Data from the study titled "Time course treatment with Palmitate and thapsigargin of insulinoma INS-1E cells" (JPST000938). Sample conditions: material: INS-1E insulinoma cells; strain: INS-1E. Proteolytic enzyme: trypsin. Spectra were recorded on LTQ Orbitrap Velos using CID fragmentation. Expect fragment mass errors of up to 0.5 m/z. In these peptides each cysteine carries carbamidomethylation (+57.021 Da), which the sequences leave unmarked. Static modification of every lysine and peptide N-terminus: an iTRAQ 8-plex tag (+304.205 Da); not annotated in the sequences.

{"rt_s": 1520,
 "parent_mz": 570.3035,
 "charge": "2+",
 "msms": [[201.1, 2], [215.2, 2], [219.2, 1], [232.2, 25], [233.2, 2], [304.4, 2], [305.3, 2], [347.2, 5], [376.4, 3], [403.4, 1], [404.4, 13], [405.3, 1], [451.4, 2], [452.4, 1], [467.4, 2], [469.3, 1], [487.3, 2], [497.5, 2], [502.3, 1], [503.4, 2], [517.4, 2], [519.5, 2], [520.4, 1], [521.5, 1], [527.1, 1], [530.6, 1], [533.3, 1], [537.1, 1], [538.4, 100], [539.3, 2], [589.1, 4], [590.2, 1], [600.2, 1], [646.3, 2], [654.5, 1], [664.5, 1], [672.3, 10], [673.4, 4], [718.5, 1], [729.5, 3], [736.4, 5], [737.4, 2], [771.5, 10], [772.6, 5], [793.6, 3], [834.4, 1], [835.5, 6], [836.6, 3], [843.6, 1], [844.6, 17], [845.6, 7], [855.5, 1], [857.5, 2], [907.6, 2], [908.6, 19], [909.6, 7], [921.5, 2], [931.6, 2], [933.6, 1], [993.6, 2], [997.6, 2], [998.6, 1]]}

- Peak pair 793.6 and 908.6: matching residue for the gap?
  It works out to 115.0, which fits aspartate (D) (residue mass 115.0).

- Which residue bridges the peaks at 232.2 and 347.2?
  Spacing 115.0 -> aspartate (D), residue mass 115.0.

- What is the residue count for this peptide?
  Residues: 7.

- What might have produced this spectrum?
  VM(+15.99)LEDGR (very high, 98%)

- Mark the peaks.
  232.2 y2, 347.2 y3, 736.4 y6, 404.4 b1, 793.6 b4, 908.6 b5, 376.4 a1, 405.3 b1 iso1, 737.4 y6 iso1, 909.6 b5 iso1

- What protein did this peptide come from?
  Polyadenylate-binding protein (Pabpc4, G3V9N0, Rattus norvegicus), residues 325 to 331; the same sequence is also encoded elsewhere (other genes: 1).

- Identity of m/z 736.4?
  The peak at m/z 736.4 is assigned to y6, which represents the last 6 residues (MLEDGR), charge 1+.

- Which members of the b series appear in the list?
  b1, b4 and b5.

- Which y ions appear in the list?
  y2, y3 and y6.